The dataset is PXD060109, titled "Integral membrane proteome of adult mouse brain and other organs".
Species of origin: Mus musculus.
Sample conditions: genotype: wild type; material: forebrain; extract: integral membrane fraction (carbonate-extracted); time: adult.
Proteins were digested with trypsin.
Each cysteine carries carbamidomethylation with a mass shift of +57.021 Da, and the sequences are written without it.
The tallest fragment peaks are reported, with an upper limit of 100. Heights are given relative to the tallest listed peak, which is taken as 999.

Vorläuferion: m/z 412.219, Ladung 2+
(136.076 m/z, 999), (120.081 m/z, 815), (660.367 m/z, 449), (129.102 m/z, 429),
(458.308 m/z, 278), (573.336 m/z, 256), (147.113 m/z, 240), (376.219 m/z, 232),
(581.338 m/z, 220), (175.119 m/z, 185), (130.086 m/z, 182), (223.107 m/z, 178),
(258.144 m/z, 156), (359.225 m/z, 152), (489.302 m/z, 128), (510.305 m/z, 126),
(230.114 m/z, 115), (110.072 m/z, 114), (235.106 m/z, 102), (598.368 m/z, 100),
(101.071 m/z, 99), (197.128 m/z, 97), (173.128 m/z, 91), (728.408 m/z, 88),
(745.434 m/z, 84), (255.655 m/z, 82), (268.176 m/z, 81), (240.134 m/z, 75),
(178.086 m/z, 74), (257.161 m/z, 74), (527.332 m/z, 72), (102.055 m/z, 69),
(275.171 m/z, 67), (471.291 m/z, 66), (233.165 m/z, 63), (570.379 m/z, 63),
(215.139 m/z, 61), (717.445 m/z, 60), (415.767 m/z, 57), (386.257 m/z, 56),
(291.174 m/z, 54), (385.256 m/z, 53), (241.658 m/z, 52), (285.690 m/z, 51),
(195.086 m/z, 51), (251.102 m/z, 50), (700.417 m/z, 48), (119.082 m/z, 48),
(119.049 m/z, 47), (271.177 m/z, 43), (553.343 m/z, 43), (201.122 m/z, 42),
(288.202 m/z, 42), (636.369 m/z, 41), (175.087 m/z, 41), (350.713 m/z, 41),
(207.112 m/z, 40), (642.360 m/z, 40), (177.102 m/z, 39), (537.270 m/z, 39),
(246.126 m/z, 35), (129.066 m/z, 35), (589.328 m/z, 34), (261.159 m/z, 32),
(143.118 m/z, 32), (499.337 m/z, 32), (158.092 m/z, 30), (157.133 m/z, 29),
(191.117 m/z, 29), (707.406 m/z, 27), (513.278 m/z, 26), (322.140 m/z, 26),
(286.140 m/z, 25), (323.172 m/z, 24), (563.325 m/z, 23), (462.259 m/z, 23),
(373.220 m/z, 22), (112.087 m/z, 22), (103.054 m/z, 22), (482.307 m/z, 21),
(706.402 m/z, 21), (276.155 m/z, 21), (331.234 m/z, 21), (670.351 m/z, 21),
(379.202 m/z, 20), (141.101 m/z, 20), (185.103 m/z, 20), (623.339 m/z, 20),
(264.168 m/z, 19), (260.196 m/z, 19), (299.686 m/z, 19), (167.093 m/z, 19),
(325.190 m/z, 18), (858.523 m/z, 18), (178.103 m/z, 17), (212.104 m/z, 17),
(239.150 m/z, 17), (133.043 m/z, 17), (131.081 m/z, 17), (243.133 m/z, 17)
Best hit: YSDGLLR, 98%
Modifications: none
Formula: C36H58N10O12
Theoretical neutral mass: 822.4236 Da
Protein: Leucine zipper putative tumor suppressor 1 (Lzts1, P60853)
Residues: 37-43
Order taken from the database: G4-L5
Matched peaks: 112.087 is R-NH3 immonium; 136.076 is Y immonium; 158.092 is y1-NH3; 175.119 is y1; 223.107 is a2; 251.102 is b2; 271.177 is y2-NH3; 286.140 is DGL internal; 288.202 is y2; 458.308 is y4; 573.336 is y5; 642.360 is y6-H2O; 660.367 is y6
Likely co-fragmented peptide: KRLEAFLTQK/3 at m/z 411.91, with 147.113 is y1; 275.171 is y2; 376.219 is y3; 489.302 is y4; 527.332 is b4; 598.368 is b5; 636.369 is y5; 707.406 is y6; 745.434 is b6; 858.523 is b7